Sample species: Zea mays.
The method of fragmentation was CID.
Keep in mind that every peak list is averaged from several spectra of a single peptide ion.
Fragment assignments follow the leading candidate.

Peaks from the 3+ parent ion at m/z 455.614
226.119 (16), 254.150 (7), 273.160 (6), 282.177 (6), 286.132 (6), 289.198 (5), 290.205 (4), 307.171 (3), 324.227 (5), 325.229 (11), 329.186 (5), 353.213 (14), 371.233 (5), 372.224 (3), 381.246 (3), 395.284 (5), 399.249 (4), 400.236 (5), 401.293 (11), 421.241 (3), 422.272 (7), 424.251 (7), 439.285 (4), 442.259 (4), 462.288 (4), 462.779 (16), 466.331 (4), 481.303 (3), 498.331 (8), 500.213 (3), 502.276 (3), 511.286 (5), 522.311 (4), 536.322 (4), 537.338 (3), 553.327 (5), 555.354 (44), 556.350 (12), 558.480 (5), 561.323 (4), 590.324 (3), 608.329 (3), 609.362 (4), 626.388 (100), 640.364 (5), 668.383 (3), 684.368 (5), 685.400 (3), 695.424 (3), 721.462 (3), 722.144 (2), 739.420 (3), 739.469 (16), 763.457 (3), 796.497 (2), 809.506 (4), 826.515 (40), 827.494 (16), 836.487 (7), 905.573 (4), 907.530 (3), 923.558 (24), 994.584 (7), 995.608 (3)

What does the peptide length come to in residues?
14 residues.

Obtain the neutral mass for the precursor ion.
The expression (m/z − 1.00728) × 3 evaluates to 1363.820 Da.

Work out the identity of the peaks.
AGP internal (226.119), b3-H2O (254.150), PLL internal (324.227), b4-H2O (353.213), b4 (371.233), GPLL internal (381.246), y3 (401.293), b5-H2O (424.251), b5 (442.259), y9 2+ (462.288), y4-NH3 (481.303), y4 (498.331), y5 (555.354), y5 isotope (556.350), b7-H2O (608.329), y6-NH3 (609.362), y6 (626.388), b8 (739.420), y7 (739.469), y8 (826.515), y9-H2O (905.573), y9 (923.558), y10 (994.584)

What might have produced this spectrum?
ALSVAPSLAGPLLR (99%)

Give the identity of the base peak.
The ion y6 accounts for m/z 626.388: the last 6 residues (AGPLLR), charge 1+.